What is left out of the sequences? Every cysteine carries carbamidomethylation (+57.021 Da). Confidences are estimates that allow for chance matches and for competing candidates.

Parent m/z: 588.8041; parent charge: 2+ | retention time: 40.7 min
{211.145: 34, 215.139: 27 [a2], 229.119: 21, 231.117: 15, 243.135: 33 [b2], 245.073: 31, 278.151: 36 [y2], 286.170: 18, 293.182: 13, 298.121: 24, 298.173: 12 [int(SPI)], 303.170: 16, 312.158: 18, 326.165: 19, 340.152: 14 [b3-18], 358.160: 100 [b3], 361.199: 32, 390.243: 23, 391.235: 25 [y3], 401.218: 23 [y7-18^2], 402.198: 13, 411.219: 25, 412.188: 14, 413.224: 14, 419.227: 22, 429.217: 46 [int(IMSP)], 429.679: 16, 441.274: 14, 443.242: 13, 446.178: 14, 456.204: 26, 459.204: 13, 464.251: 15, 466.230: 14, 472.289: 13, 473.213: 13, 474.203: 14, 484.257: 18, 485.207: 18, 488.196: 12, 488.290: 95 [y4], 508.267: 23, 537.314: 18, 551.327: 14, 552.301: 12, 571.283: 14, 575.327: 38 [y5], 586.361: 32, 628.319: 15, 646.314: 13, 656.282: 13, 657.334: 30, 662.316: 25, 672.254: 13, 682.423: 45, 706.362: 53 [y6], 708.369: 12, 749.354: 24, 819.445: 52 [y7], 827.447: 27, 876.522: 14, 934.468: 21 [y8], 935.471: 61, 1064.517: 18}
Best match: LEDIMSPIMK (99%)
Modified residues: none
Elemental formula: C51H89N11O16S2
Monoisotopic mass: 1175.5930 Da
Mass error: +0.5 ppm
Bond coverage: 7 of 9
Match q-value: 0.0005
Observed mass: 1175.594 Da
Order taken from the database: L1-E2, M9-K10

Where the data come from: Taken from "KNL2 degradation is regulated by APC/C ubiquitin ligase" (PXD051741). The sample was taken from Arabidopsis thaliana. Proteolysis was carried out with trypsin. Instrument used: maXis.